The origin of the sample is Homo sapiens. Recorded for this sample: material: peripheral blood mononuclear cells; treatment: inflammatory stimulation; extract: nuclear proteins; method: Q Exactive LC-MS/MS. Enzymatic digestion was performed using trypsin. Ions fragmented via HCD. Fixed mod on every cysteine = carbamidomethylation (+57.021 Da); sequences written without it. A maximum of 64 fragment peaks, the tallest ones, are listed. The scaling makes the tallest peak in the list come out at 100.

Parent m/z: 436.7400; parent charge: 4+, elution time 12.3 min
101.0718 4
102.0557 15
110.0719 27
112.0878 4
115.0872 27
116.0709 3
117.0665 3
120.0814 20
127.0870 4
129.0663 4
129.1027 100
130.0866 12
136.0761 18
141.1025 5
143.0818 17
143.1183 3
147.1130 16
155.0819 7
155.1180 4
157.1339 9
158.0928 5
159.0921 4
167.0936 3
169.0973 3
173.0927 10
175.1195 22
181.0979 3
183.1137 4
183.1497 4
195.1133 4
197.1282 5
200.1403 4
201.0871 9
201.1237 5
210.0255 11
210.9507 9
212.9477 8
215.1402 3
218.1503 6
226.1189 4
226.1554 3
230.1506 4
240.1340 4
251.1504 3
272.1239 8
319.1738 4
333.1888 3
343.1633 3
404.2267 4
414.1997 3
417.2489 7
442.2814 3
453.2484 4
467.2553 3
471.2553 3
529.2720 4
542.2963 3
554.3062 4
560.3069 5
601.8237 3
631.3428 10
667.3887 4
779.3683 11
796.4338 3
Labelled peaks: [(102.06, "immonium E"), (115.09, "a2"), (129.10, "y1-H2O"), (130.09, "y1-NH3"), (143.08, "b2"), (147.11, "y1"), (200.14, "y2-H2O"), (201.12, "y2-NH3"), (218.15, "y2"), (272.12, "b3"), (343.16, "b4"), (414.20, "b5"), (471.26, "y5-H2O"), (542.30, "b6"), (560.31, "y6"), (601.82, "y13++"), (631.34, "y7")]
Assignment: AAEAAKAAEATKAAEAAAK (confidence 90%)
Modified residues: none
Protein match: Cyclin-dependent kinase 13 (CDK13, Q14004)
Protein positions: 467-485
Taxon: Homo sapiens
Observed mass: 1742.931 Da
Order taken from the database: A7-K12, A14-A17